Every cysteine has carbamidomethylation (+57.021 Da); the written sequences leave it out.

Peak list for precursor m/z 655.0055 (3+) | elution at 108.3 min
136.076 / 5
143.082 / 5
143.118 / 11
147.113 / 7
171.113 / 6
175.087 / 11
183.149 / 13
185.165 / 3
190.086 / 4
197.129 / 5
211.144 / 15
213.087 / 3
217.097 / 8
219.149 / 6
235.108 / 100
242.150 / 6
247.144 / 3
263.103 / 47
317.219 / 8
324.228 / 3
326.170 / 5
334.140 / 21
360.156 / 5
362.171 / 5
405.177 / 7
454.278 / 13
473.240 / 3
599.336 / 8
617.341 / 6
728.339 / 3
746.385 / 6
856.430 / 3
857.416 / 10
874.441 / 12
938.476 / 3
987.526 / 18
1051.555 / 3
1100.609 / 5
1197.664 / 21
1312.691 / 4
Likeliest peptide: DFAAVFDPIIQEYHGIK
Confidence: tentative, 50%
Other possibilities: DFAAVFDPLIQEYHGIK, tentative, 50%
Mass alone cannot separate the I and L versions.
Measured neutral mass: 1961.995 Da
Peak assignments for the leading candidate: 136.076 imm. Y, 143.082 internal AA, 143.118 internal AV-CO, 147.113 y1, 171.113 internal AV, 183.149 internal PI-CO, 211.144 internal PI, 213.087 internal DP, 219.149 internal VF-CO, 235.108 a2, 242.150 internal IQ, 247.144 internal VF, 263.103 b2, 317.219 y3, 324.228 internal PII, 326.170 internal DPI, 334.140 b3, 360.156 internal FDP, 362.171 internal VFD, 405.177 b4, 454.278 y4, 473.240 internal FDPI, 599.336 y10^2, 617.341 y5, 746.385 y6, 856.430 y7-H2O, 857.416 y7-NH3, 874.441 y7, 987.526 y8, 1100.609 y9, 1197.664 y10, 1312.691 y11

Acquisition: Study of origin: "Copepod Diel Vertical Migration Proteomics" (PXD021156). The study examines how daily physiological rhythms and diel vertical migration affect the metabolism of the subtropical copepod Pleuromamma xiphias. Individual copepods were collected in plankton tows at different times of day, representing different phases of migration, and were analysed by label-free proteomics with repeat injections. Experimental condition: organism: Pleuromamma xiphias; material: whole body (single copepod); setting: open ocean, subtropical Atlantic, plankton tow. Proteins were cut into peptides with trypsin. The instrument was Q Exactive, and the fragmentation method was HCD.